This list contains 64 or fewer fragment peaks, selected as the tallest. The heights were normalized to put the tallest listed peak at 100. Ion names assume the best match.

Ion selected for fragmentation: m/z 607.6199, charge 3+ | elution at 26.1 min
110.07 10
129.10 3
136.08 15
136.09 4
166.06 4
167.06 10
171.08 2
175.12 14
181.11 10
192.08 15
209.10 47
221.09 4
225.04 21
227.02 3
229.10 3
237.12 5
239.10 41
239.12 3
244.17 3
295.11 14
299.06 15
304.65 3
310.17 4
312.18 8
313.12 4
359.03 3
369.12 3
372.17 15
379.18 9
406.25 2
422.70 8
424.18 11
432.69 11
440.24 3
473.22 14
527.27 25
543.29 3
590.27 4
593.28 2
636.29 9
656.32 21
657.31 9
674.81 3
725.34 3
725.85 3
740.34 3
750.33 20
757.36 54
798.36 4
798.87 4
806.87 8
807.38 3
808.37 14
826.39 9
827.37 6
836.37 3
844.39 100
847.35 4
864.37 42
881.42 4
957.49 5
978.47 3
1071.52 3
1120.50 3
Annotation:
- y1, 175.12
- y2, 312.18
- y3, 440.24
- y4, 527.27
- y5, 656.32
- y6, 757.36
- y6^2, 379.18
- y7, 844.39
- y7^2, 422.70
- y8, 957.49
- y9, 1071.52
- y10^2, 593.28
- y11^2, 674.81
- y12^2, 725.34
- y13^2, 806.87
- b2, 209.10
- b3, 372.17
- b4, 473.22
- b5, 636.29
- b6, 750.33
- b7, 864.37
- b7^2, 432.69
- y6-NH3, 740.34
- y7-H2O, 826.39
- y7-NH3, 827.37
- y13-NH3^2, 798.36
- b7-NH3, 847.35
- b7-NH3^2, 424.18
- a2, 181.11
- a7, 836.37
- NN internal, 229.10
- imm H, 110.07
- imm Y, 136.08
- y13-NH3^2 iso1, 798.87
ID: AHYTYNNLSTESQHR
P(correct): 99%
Modifications: none | Calculated mass: 1819.8238 Da | Error: +7.7 ppm | From protein: Sodium/hydrogen exchanger 6 (SLC9A6, Q92581) | Residues: 395-409 | Observed mass: 1819.838 Da | Residues the ladder does not order: A1-H2

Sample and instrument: The specimen is from Homo sapiens. Spectra were acquired by HCD fragmentation.